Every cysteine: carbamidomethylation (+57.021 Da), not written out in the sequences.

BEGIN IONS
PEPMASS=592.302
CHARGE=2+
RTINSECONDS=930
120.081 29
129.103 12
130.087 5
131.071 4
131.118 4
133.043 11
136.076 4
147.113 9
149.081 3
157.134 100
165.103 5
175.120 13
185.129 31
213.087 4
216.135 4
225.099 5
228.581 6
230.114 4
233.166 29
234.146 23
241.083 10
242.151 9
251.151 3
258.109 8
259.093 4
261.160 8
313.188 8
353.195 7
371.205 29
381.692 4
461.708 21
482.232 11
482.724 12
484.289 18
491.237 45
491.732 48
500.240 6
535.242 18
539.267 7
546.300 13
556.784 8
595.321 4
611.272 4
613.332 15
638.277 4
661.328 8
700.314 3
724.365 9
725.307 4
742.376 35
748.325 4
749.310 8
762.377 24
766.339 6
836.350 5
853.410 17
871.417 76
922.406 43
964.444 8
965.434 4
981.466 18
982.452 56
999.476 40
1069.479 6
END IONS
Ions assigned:
147.113	y1
234.146	y2
371.205	y3
484.289	y4
613.332	y5
742.376	y6
871.417	y7
999.476	y8
500.240	y8²⁺
556.784	y9²⁺
185.129	b2
313.188	b3
700.314	b6
129.103	y1-H2O
130.087	y1-NH3
216.135	y2-H2O
353.195	y3-H2O
595.321	y5-H2O
724.365	y6-H2O
853.410	y7-H2O
981.466	y8-H2O
982.452	y8-NH3
491.237	y8-H2O²⁺
491.732	y8-NH3²⁺
157.134	a2
225.099	internal HS
230.114	internal QE-CO
241.083	internal EE-H2O
242.151	internal LQ
251.151	internal LH
258.109	internal QE
259.093	internal EE
Candidates: {"ALQEEELHSK": "99%"}
Mods: none | Elemental formula: C50H82N14O19 | Share of listed intensity explained: 67% | Cleavages seen: 9 of 9 | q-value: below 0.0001 | Measured neutral mass: 1182.589 Da

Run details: The specimen is from Homo sapiens. Experimental condition: material: stress granule immunoprecipitate; genotype: FUS P525L; treatment: anti-GFP pull-down (GFP-G3BP1); stress: sodium arsenite 0.5 mM. The protease used was trypsin. Peptides were fragmented with HCD and the spectra were recorded on Orbitrap Exploris 480.